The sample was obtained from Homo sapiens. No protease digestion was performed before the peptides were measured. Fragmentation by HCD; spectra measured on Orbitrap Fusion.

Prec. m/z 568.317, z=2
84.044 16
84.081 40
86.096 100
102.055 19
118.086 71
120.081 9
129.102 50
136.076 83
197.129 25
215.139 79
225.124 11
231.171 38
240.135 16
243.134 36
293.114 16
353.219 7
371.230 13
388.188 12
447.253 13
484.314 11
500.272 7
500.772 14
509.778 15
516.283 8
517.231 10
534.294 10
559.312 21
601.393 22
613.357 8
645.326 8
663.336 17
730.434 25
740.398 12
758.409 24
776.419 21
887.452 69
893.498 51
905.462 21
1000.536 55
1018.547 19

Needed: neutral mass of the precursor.
The m/z less the proton mass (1.00728), all multiplied by 2, is 1134.619 Da.

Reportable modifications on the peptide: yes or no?
No modification to report.

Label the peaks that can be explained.
84.044 → imm E-H2O
84.081 → imm K-NH3
86.096 → imm L/I
102.055 → a1
118.086 → y1
136.076 → imm Y
215.139 → a2
225.124 → b2-H2O
231.171 → y2
243.134 → b2
293.114 → internal YE
353.219 → internal EKL-H2O
371.230 → internal EKL
388.188 → b3-H2O
447.253 → y7²⁺
484.314 → internal KLEL
500.272 → internal EKLE
500.772 → b8-H2O²⁺
509.778 → b8²⁺
517.231 → b4-H2O
534.294 → internal LYEK
559.312 → precursor-H2O²⁺
601.393 → y5
645.326 → b5-H2O
663.336 → b5
730.434 → y6
758.409 → b6-H2O
776.419 → b6
887.452 → b7-H2O
893.498 → y7
905.462 → b7
1000.536 → b8-H2O
1018.547 → b8

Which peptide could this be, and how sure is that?
ELYEKLELV
Est. probability: 99%
Competing matches: -

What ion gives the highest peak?
m/z 86.096 represents imm L/I, namely the immonium ion of leucine or isoleucine.

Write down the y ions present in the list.
y1, y2, y5, y6 and y7.